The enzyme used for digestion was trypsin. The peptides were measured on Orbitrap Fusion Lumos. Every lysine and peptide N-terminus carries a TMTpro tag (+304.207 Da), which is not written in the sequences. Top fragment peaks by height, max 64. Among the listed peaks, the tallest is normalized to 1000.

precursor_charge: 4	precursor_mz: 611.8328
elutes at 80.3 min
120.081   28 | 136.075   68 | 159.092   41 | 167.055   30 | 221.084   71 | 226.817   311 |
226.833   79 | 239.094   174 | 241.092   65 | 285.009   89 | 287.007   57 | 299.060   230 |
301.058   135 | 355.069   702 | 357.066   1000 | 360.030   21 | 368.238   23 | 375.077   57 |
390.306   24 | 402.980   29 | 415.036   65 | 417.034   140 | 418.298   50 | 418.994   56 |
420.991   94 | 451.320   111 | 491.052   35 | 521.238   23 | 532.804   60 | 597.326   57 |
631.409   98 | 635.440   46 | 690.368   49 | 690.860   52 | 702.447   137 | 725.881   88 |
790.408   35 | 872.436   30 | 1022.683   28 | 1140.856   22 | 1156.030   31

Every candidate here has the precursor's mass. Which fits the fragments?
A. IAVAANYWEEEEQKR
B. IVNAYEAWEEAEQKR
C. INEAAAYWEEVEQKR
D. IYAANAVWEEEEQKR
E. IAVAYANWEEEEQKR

B fits best. Counting the matched b and y ions gives 2 for A, 8 for B, 2 for C, 2 for D and 2 for E.

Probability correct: 99%
Assigned peaks: immonium Y at 136.075; immonium W at 159.092; a1 at 390.306; b1 at 418.298; y6++ at 532.804; y7++ at 597.326; b3 at 631.409; y8++ at 690.368; b4 at 702.447; y9++ at 725.881; y10++ at 790.408